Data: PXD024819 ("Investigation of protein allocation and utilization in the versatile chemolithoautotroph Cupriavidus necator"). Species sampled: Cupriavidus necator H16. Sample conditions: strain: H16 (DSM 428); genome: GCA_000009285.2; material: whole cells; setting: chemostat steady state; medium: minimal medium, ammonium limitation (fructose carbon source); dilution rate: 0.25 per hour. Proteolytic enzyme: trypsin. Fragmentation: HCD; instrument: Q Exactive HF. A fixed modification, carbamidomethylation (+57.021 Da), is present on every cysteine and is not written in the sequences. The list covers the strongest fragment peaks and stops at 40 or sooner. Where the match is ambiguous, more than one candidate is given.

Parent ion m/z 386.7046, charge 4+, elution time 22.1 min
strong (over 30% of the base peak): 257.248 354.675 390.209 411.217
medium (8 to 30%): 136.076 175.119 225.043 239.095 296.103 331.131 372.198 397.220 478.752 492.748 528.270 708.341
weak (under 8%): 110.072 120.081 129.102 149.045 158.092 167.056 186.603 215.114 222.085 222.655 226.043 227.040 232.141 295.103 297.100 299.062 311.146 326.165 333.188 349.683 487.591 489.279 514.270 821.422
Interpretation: LRN(+0.98)EHGIYAVGTGR - fairly confident
Mods: deamidation on N3 | Matched intensity: 47% | Cleavages seen: 9 of 13 | Protein match: Aminotransferase (tyrB1, Q0KCH9) | Residues whose order the peaks leave open: L1-H5
Explained peaks:
390.209: y4
411.217: b7++
354.675: b6++
492.748: b8++
136.076: imm. Y
372.198: y4-H2O
708.341: b6
175.119: y1
528.270: b9++
110.072: imm. H
232.141: y2
821.422: b7
186.603: y4-H2O++
215.114: y2-NH3
333.188: y3
326.165: b5++
489.279: y5
158.092: y1-NH3